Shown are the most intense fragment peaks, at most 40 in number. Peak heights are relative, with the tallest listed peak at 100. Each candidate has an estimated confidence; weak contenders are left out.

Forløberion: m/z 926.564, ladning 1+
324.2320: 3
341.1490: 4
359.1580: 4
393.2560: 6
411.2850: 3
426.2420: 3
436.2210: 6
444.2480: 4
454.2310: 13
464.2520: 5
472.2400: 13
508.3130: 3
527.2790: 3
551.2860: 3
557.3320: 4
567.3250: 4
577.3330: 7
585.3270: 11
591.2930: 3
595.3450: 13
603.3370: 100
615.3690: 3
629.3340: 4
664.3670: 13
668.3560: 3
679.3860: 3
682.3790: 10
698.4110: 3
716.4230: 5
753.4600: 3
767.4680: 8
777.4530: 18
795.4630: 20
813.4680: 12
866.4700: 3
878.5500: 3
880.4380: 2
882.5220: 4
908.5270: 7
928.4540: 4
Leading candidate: LPLPSSSIL (confidence 99%)
Mods: none | Molecular formula: C43H75N9O13 | Protein match: Huntingtin-interacting protein 1-related protein (HIP1R, O75146) | Location: 74-82 | Protein's organism: Homo sapiens | Measured neutral mass: 925.557 Da
Labelled peaks: {"603.3370": "y6", "795.4630": "b8", "777.4530": "b8-H2O", "664.3670": "b7-H2O", "595.3450": "b6", "472.2400": "int(PSSSI)", "813.4680": "y8", "585.3270": "y6-H2O", "682.3790": "b7", "767.4680": "a8", "577.3330": "b6-H2O", "716.4230": "y7", "359.1580": "int(PSSS)", "698.4110": "y7-H2O", "508.3130": "b5", "324.2320": "b3"}

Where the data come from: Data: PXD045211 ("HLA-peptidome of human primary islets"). The sample under study is from Homo sapiens. The study asks how interferon-alpha changes the HLA class I peptide repertoire presented by pancreatic beta cells, relevant to type 1 diabetes. This dataset holds the validation arm: HLA-I-bound peptides eluted from untreated primary human islet preparations from two non-diabetic donors, each injected twice. Experimental condition: material: pancreatic islets; clinical group: non-diabetic donor; treatment: none (untreated); extract: HLA class I-bound peptides (W6/32 immunoprecipitation). Keep in mind that nobody digested this sample with a protease before measuring it. The instrument was timsTOF SCP.